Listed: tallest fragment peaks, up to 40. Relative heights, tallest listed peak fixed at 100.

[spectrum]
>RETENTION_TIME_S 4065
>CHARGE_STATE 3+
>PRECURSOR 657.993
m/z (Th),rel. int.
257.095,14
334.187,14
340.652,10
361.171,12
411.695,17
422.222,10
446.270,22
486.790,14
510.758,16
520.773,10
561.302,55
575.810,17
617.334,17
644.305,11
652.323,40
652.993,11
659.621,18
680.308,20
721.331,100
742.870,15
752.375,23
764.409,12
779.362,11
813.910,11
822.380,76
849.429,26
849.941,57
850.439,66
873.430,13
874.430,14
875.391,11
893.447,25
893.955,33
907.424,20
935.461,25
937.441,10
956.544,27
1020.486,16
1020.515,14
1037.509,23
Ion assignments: y4 (446.270), y5 (561.302), y6 (721.331), y6²⁺ (361.171), y7 (822.380), y7²⁺ (411.695), y8 (935.461), y15²⁺ (849.941), y16²⁺ (893.447), b9 (1037.509), b10²⁺ (575.810), y13-H2O²⁺ (742.870), b11-H2O²⁺ (617.334), prec-NH3³⁺ (652.323), internal-PVH (334.187), y15²⁺ iso1 (850.439), y16²⁺ iso1 (893.955)
Suggested sequence: WSPVHPSVFLTC(cam)DITGR
How sure: 90%
Elemental formula: C89H134N24O25S | Intensity explained: 64% | Bonds covered: 7 of 16 | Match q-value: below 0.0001 | Neutral mass: 1970.957 Da | Residues whose order the peaks leave open: P3-F9, I14-R17

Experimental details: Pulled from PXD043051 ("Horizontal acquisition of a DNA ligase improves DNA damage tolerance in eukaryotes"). Sample organism: Adineta vaga. Recorded for this sample: material: whole animal soluble protein extract. Peptides were produced with trypsin as the protease. Data were collected on timsTOF Pro.